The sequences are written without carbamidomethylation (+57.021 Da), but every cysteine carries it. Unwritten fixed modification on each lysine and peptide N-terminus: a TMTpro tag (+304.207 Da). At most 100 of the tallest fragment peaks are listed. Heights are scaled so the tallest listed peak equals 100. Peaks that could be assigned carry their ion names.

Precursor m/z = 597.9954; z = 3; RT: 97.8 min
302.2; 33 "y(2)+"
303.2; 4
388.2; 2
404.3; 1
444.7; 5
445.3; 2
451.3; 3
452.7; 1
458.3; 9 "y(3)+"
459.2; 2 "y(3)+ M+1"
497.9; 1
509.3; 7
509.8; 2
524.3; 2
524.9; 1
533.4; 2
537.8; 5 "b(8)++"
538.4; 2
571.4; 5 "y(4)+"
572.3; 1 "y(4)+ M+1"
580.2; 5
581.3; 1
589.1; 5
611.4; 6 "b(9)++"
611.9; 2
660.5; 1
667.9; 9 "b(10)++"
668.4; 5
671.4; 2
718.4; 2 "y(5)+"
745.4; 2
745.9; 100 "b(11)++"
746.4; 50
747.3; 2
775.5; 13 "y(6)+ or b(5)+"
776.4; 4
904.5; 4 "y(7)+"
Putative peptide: VAGQDLEGFLRPW, 99%
Chemical formula: C77[13C]7H127N19[15N]2O22
Theoretical neutral mass: 1790.9640 Da
Intensity explained: 63%
Backbone bonds with an ion: 5 of 12
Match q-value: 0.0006
Protein's organism: Streptomyces formicae
Observed mass: 1790.964 Da
Peptide ends: one end was not made by the enzyme

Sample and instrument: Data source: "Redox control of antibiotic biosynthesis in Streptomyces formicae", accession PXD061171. organism=Streptomyces formicae. The sample: material: whole-cell biomass; medium: SFM agar; time: 5 days growth. Proteins were subjected to digestion with trypsin. Run on Orbitrap Eclipse, fragmented with CID. Fragments were measured at unit resolution, so match them within 0.5 m/z.